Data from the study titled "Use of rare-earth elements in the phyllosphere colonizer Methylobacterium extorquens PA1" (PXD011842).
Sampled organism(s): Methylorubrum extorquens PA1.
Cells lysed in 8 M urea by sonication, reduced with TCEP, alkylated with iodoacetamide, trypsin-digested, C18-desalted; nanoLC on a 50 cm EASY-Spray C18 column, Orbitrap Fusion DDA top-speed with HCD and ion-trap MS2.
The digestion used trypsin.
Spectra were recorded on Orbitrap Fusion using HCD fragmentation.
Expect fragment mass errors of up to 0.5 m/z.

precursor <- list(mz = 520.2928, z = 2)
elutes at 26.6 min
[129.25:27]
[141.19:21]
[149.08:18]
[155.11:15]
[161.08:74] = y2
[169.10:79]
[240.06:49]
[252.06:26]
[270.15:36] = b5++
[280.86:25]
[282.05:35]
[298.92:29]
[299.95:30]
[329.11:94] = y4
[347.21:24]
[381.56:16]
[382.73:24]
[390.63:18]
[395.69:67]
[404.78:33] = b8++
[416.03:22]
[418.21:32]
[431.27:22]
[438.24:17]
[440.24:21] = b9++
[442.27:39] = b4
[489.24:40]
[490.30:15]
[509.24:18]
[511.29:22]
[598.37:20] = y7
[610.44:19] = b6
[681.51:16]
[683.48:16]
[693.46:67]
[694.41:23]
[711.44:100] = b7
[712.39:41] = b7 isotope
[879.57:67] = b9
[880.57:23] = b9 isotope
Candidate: KIAEPATPAAA
Confidence in the match: secure, 99%
PTMs: none
Monoisotopic mass: 1038.5710 Da
Backbone bonds with an ion: 6 of 10
Source protein: Large ribosomal subunit protein bL28 (rpmB, A9W6T5)
Organism: Methylorubrum extorquens
Measured neutral mass: 1038.571 Da